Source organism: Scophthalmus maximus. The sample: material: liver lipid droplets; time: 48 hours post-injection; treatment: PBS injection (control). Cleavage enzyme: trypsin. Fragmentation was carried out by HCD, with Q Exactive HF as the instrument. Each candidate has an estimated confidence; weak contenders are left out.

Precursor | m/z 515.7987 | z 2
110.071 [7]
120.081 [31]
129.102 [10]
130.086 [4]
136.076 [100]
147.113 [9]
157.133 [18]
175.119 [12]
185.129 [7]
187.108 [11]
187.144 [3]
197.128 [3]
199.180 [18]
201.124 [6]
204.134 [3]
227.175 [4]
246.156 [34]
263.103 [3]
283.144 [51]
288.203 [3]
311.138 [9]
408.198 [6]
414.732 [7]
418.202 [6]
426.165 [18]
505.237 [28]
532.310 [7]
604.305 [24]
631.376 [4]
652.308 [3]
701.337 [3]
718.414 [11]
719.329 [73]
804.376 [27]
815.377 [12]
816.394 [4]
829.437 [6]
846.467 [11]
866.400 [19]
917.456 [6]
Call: AIQSVANSLK (confidence 90%)
Mods: none
Theoretical neutral mass: 1029.5819 Da
Error: +1.0 ppm
Backbone bonds with an ion: 5 of 9
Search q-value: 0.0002
Precursor neutral mass: 1029.583 Da
Order not fixed by the main ion series: A1-I2, A6-L9
Peak annotations: 129.102 -> y1-H2O, 130.086 -> y1-NH3, 147.113 -> y1, 157.133 -> a2, 185.129 -> b2, 414.732 -> y8-H2O^2, 532.310 -> y5, 631.376 -> y6, 718.414 -> y7, 829.437 -> y8-NH3, 846.467 -> y8
Another precursor seems to contribute: YFDVSGDAR [z=2] - 175.119 -> y1, 246.156 -> y2, 311.138 -> b2, 418.202 -> y4, 426.165 -> b3, 505.237 -> y5, 604.305 -> y6, 719.329 -> y7, 866.400 -> y8